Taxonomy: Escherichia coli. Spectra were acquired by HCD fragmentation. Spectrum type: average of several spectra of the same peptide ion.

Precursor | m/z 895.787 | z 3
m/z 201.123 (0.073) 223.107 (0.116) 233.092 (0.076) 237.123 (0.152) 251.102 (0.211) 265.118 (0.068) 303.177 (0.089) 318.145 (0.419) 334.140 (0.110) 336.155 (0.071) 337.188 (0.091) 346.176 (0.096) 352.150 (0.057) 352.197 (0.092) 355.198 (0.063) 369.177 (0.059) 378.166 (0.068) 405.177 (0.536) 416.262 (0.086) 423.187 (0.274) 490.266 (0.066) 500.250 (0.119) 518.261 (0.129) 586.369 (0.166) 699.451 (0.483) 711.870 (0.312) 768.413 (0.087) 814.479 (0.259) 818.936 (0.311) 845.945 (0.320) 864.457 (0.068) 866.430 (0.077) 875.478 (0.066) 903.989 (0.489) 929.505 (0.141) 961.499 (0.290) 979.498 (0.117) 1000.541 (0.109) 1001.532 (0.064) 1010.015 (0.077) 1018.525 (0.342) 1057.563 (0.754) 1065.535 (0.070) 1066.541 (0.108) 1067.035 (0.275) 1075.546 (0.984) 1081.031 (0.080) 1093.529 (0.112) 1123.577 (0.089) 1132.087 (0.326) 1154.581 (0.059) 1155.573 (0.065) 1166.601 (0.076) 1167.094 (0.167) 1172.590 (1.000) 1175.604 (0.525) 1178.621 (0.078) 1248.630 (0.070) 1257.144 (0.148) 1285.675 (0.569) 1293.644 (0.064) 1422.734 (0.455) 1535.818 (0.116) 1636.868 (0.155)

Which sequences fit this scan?
ATYSINNDGITLHLN(+0.98)GADDLGLIQR [confident]

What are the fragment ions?
m/z 201.12: int(SI)
m/z 223.11: int(YS-CO)
m/z 233.09: int(YS-H2O)
m/z 237.12: int(TY-CO)
m/z 251.10: int(YS)
m/z 265.12: int(TY)
m/z 303.18: y2
m/z 318.15: b3-H2O
m/z 334.14: int(TYS-H2O)
m/z 336.16: b3
m/z 352.15: int(TYS)
m/z 352.20: int(TLH)
m/z 405.18: b4-H2O
m/z 416.26: y3
m/z 423.19: b4
m/z 518.26: b5-H2O
m/z 586.37: y5
m/z 699.45: y6
m/z 711.87: y13++
m/z 768.41: y14++
m/z 814.48: y7
m/z 818.94: y15++
m/z 875.48: y16++
m/z 903.99: y17++
m/z 929.51: y8
m/z 961.50: y18++
m/z 1000.54: y9
m/z 1001.53: y9 M+1
m/z 1010.02: y19-NH3++
m/z 1018.53: y19++
m/z 1057.56: y10
m/z 1066.54: y20-H2O++
m/z 1067.04: y20-NH3++
m/z 1075.55: y20++
m/z 1123.58: y21-NH3++
m/z 1132.09: y21++
m/z 1154.58: y11-H2O
m/z 1155.57: y11-NH3
m/z 1166.60: y22-H2O++
m/z 1167.09: y22-NH3++
m/z 1172.59: y11
m/z 1175.60: y22++
m/z 1248.63: y23-NH3++
m/z 1257.14: y23++
m/z 1285.68: y12
m/z 1422.73: y13
m/z 1535.82: y14
m/z 1636.87: y15

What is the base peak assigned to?
m/z 1172.590: y11, the last 11 residues (NGADDLGLIQR), charge 1+.